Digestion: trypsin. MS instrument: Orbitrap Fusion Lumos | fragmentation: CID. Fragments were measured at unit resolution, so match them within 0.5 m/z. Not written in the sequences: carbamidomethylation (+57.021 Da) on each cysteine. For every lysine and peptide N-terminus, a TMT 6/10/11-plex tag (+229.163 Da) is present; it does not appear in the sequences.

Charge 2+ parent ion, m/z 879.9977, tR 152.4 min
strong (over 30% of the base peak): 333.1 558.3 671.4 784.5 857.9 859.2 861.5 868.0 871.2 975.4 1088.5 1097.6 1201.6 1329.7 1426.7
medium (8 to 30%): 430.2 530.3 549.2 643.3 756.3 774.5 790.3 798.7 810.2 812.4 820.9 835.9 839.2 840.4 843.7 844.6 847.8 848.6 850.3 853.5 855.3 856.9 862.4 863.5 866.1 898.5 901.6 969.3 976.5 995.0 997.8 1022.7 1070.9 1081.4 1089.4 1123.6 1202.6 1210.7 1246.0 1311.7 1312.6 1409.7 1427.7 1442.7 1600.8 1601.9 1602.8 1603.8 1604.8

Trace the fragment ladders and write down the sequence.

The precursor at m/z 879.9977 with charge 2+ has a neutral mass of 1757.981 Da.

The y ions, taken from the C-terminus, build up from water plus a proton (19.018):
y(n) 333.1: +314.1 = a gap, perhaps Q + W
y(n) 549.2: +216.1 = a gap, perhaps D + T, or E + S
y(n) 790.3: +241.1 = a gap, perhaps L/I + Q
y(n) 861.5: +71.2 = A
y(n) 975.4: +113.9 = N
y(n) 1088.5: +113.1 = L/I
y(n) 1201.6: +113.1 = L/I
y(n) 1329.7: +128.1 = Q
y(n) 1442.7: +113.0 = L/I
MH+ minus the last y ion: 316.3 = S with the terminal +229.16

b series, N-terminal end first, starting from the mass of a proton (1.007):
b2 430.2: +429.2 = a gap, perhaps A + E, or L/I + S, or T + V, after taking off the terminal +229.16
b3 558.3: +128.1 = Q
b4 671.4: +113.1 = L/I
b5 784.5: +113.1 = L/I
b6 898.5: +114.0 = N
b8 1097.6: +199.1 = a gap, perhaps A + Q
b9 1210.7: +113.1 = L/I
b10 1311.7: +101.0 = T
b11 1426.7: +115.0 = D
Delta (MH+ - H2O - last b): 314.3 = a gap, perhaps Q + W

Joining the ladders at b 1097.6 and y 790.3: 127.9 = Q

Putting the steps together: SLQLLNAQLTD<314.1>. This is not a full sequence. Leu and Ile weigh the same, so both are written L.

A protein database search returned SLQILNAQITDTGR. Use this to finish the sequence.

314.1 = TGR (calculated 314.170)
Its calculated mass is 1757.984 Da, and the precursor gives 1757.981.

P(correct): 0.99
Peak annotations: {"1426.7": "b11", "871.2": "precursor-18(2+)", "1088.5": "y10", "558.3": "b3", "671.4": "b4", "1201.6": "y11", "333.1": "y3", "975.4": "y9", "784.5": "b5", "861.5": "y8", "1097.6": "b8", "1329.7": "y12", "898.5": "b6", "643.3": "a4", "1442.7": "y13", "1210.7": "b9", "430.2": "b2", "530.3": "a3", "862.4": "y8 M+1", "976.5": "y9 M+1", "1427.7": "b11 M+1", "1312.6": "y12-17", "1311.7": "b10", "1409.7": "b11-17", "790.3": "y7", "1089.4": "y10 M+1", "549.2": "y5", "1202.6": "y11 M+1"}